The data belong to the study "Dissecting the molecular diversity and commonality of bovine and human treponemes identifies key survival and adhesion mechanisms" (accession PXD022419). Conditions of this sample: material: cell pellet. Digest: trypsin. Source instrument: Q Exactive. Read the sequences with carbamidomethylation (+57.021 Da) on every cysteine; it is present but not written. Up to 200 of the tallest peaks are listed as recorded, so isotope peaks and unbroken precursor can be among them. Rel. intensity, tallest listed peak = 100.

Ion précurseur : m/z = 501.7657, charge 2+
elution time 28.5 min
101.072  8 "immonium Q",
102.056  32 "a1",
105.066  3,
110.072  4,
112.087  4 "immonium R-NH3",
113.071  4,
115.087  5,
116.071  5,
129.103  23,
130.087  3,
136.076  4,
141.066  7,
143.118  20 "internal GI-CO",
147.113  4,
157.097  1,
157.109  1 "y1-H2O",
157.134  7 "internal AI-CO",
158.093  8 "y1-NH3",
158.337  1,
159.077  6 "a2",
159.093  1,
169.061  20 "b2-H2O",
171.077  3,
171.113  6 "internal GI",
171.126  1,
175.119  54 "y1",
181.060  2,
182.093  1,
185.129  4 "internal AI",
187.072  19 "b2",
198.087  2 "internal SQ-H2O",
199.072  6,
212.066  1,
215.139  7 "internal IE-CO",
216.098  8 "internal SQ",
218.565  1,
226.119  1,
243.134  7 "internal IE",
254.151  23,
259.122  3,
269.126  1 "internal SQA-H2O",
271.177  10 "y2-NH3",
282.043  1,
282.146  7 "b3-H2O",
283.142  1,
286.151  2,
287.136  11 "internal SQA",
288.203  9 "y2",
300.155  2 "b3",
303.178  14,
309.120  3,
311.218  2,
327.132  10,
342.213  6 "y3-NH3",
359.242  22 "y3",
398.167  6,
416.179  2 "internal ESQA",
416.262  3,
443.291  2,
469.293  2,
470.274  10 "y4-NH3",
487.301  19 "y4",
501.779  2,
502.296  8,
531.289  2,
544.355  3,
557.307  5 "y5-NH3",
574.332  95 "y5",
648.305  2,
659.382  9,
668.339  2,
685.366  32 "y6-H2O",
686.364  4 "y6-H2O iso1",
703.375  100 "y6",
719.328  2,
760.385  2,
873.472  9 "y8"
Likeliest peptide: EGIESQAIR - 0.99
Mods: none | Molecular formula: C41H71N13O16 | Mass error: +2.7 ppm | Backbone bonds with an ion: 8 of 8 | Precursor neutral mass: 1001.517 Da | Order not fixed by the main ion series: none